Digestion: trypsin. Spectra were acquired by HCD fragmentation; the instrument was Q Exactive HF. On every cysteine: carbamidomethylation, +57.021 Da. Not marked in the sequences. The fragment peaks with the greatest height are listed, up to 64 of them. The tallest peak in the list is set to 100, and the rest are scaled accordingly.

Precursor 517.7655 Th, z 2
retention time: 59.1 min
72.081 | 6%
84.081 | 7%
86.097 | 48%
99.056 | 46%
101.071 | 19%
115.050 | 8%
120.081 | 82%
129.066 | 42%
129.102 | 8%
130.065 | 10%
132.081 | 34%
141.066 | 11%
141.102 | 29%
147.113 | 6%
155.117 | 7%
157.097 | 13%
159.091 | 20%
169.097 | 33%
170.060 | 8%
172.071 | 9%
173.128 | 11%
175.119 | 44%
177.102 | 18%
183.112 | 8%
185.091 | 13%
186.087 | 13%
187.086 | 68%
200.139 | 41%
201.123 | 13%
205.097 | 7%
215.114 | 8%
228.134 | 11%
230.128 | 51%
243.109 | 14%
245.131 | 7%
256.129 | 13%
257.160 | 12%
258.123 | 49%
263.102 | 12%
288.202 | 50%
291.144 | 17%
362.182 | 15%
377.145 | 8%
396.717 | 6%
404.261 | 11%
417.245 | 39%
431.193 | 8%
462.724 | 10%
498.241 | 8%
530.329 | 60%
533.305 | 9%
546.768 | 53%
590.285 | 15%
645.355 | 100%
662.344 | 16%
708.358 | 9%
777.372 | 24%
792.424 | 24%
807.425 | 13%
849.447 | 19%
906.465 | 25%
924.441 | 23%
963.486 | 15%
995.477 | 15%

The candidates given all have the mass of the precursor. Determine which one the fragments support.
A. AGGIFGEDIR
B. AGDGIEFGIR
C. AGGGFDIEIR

Option C: AGGGFDIEIR. The matched b and y ions number 7 for A, 5 for B and 13 for C.

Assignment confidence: secure
Fragment assignments: imm L/I at 86.097, a2 at 101.071, internal GG at 115.050, imm F at 120.081, b2 at 129.066, internal GGG at 172.071, y1 at 175.119, internal GF-CO at 177.102, b3 at 186.087, internal GF at 205.097, a4 at 215.114, b4 at 243.109, internal FD at 263.102, y2 at 288.202, internal GGFD at 377.145, y6 2+ at 396.717, y3 at 417.245, y4 at 530.329, y5 at 645.355, y6 at 792.424, y7 at 849.447, y8 at 906.465, y9 at 963.486